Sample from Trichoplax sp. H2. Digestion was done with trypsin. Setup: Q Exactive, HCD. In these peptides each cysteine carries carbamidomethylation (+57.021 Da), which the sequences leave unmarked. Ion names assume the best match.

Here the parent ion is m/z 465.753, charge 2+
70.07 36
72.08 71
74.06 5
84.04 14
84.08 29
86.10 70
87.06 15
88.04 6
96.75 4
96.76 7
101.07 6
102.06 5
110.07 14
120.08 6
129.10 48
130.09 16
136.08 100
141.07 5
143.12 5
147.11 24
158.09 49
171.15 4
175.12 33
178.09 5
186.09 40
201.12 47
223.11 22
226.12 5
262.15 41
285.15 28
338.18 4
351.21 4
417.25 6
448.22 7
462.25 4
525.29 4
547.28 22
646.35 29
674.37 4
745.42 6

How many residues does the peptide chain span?
The peptide is 9 residues long.

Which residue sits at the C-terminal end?
Arginine, i.e. R.

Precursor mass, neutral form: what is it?
Applying (m/z − 1.00728) × 2 yields 929.491 Da.

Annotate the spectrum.
72.08: immonium V, 158.09: a2, 262.15: y2, 186.09: b2, 175.12: y1, 646.35: y6, 285.15: b3, 547.28: y5, 87.06: a1, 448.22: y4, 88.04: immonium D, 745.42: y7

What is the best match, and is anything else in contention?
NAVVVADSR (99%)

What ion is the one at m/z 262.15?
For m/z 262.15, the assignment is y2: the last 2 residues (SR), charge 1+.

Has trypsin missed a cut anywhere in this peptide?
Missed sites: 0.

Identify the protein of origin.
Ketimine reductase mu-crystallin (TRIADDRAFT_22495, B3RRE4, Trichoplax adhaerens), residues 239 to 247.